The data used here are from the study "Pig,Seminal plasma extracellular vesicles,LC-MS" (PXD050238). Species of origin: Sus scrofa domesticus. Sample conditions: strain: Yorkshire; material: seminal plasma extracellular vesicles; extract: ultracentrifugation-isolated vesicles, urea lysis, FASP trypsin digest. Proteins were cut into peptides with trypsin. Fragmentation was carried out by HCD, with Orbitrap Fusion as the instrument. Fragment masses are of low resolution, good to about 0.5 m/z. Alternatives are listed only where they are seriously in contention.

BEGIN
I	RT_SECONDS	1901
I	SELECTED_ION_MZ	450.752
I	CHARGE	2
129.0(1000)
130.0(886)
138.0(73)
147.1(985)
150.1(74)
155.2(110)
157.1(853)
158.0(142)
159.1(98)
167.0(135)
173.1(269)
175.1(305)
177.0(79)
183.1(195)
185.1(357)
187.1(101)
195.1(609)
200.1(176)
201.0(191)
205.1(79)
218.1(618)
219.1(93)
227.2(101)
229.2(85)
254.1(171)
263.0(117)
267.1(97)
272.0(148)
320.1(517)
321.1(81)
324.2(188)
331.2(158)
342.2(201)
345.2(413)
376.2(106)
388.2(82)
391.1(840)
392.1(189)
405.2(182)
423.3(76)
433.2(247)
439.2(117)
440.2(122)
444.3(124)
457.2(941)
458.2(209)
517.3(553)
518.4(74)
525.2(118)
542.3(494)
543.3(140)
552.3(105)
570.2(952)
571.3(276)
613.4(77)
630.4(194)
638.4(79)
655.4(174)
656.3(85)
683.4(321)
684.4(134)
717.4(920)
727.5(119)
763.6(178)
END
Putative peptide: HGFN[Deamidated]LLAK (prob. 99%)
Chemical formula: C42H65N11O11
Explained intensity: 43%
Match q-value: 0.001
Peak annotations: 147.1 [y1]; 218.1 [y2]; 331.2 [y3]; 444.3 [y4]; 763.6 [y7]; 195.1 [b2]; 342.2 [b3]; 457.2 [b4]; 570.2 [b5]; 683.4 [b6]; 129.0 [y1-H2O]; 200.1 [y2-H2O]; 177.0 [b2-H2O]; 324.2 [b3-H2O]; 439.2 [b4-H2O]; 440.2 [b4-NH3]; 552.3 [b5-H2O]; 167.0 [a2]; 458.2 [b4+i]; 571.3 [b5+i]; 684.4 [b6+i]